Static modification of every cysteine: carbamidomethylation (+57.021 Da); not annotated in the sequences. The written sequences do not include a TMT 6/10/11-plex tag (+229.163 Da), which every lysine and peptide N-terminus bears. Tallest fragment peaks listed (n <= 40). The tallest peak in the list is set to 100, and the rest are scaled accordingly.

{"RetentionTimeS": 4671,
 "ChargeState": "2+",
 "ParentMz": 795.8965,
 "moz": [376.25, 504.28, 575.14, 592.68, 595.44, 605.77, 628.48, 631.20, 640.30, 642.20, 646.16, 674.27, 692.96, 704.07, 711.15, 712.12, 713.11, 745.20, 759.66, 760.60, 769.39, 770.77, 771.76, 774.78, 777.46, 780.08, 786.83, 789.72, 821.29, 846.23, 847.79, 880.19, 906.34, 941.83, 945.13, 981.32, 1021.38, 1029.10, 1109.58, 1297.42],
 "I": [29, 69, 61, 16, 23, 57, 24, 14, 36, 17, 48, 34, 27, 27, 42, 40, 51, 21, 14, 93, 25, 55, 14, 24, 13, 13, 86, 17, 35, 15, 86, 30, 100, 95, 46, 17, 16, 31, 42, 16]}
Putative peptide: SDTISFTQTSQF
Reliability: high, 90%
PTMs: only the fixed ones | Chemical formula: C67[13C]4H108N15[15N]O25 | Monoisotopic mass: 1589.7776 Da | Mass error: +0.5 ppm | Matched intensity: 22% | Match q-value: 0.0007 | Protein: Excitatory amino acid transporter 3 (Slc1a1, P51906) | Protein's organism: Mus musculus | Order taken from the database: S1-I4, S5-F6, T9-S10, Q11-F12
Peaks accounted for: b4 at 646.16; y6 at 711.15; prec-H2O++ at 786.83; b6 at 880.19; y8 at 945.13; b7 at 981.32; b8 at 1109.58; b10 at 1297.42

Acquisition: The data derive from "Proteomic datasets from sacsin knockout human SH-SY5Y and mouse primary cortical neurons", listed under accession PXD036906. The sample under study is from Mus musculus. For digestion, trypsin was used. Fragment ions were generated by CID. Fragment tolerance: 0.5 m/z.